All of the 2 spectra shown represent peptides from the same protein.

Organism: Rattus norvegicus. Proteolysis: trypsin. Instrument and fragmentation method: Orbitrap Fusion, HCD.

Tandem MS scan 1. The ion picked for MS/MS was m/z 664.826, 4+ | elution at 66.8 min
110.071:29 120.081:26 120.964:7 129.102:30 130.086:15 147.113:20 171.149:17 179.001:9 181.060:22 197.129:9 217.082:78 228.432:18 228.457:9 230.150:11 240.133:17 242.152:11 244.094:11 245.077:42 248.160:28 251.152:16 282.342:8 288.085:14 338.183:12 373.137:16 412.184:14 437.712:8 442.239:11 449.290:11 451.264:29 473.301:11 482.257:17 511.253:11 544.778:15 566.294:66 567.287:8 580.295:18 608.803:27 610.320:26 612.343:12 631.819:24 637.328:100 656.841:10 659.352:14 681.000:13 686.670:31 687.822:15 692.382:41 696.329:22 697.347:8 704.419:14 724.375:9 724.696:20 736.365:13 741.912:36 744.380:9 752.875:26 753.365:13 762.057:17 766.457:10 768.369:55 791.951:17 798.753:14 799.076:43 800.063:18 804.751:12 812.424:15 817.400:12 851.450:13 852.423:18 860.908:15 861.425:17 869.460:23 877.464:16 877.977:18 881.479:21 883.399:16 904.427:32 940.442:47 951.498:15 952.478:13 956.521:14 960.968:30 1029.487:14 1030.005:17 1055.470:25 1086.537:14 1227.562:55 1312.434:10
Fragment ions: 110.07 (imm(H)); 120.08 (imm(F)); 129.10 (y1-H2O+); 130.09 (y1-NH3+); 147.11 (y1+); 217.08 (a2+); 230.15 (y2-H2O+); 245.08 (b2+); 248.16 (y2+); 338.18 (internal-HLS); 373.14 (b3+); 451.26 (internal-LHLS); 482.26 (y4+); 544.78 (y9++); 610.32 (y5+); 631.82 (y11++); 686.67 (y18+++); 687.82 (y12-NH3++); 696.33 (y12++); 724.38 (y19+++); 736.37 (b6+); 752.88 (y13++); 762.06 (y20+++); 804.75 (y21+++); 817.40 (y14++); 860.91 (y15++); 904.43 (y16++); 951.50 (y8+); 960.97 (y17++); 1029.49 (y18++)
Sequence: DEQLLHLSSELESSHNQVQSFTK
ID confidence: 99%
Other contenders: nothing close

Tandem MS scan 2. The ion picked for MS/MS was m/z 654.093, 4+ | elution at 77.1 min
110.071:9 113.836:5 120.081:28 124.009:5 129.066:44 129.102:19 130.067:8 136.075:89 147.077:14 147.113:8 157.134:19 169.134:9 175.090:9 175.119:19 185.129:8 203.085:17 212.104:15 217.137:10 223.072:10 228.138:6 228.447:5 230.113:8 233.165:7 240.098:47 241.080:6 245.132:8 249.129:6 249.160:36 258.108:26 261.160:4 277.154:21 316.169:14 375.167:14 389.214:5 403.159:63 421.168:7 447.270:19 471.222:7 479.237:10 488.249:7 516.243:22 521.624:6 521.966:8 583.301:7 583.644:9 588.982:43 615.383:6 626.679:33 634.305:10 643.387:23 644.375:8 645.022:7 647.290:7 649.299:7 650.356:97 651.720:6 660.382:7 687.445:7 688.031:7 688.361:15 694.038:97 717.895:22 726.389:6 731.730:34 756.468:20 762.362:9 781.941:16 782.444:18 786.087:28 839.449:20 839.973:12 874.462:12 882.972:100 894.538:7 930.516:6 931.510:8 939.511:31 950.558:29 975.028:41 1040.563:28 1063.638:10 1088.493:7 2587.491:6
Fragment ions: 110.07 (imm(H)); 136.08 (imm(Y)); 157.13 (internal-AI-CO); 175.09 (internal-MA-CO); 175.12 (y1+); 185.13 (internal-AI); 203.09 (internal-MA); 217.14 (internal-LM-CO); 230.11 (a2+); 240.10 (b2-H2O+); 241.08 (b2-NH3+); 245.13 (internal-LM); 249.16 (internal-YL-CO); 258.11 (b2+); 277.15 (internal-YL); 316.17 (internal-LMA); 403.16 (b3-H2O+); 421.17 (b3+); 447.27 (y7++); 516.24 (b4-H2O+); 521.62 (y13+++); 588.98 (y15+++); 626.68 (y16+++); 643.39 (y5+); 647.29 (b5-H2O+); 650.36 (y17+++); 660.38 (y11++); 694.04 (y18+++); 717.90 (y12++); 731.73 (y19+++); 756.47 (y6+); 781.94 (y13++); 782.44 (y13++ M+1); 786.09 (y20+++); 839.45 (y14++); 874.46 (y15-NH3++); 882.97 (y15++); 930.52 (y16-H2O++); 939.51 (y16++); 950.56 (y8+); 975.03 (y17++); 1040.56 (y18++); 1063.64 (y9+)
Sequence: EQYLMAISDKDQQLGHLQNLLR
ID confidence: 99%
Other contenders: nothing close

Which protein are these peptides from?
Golgin B1 (Golgb1, G3V6A8).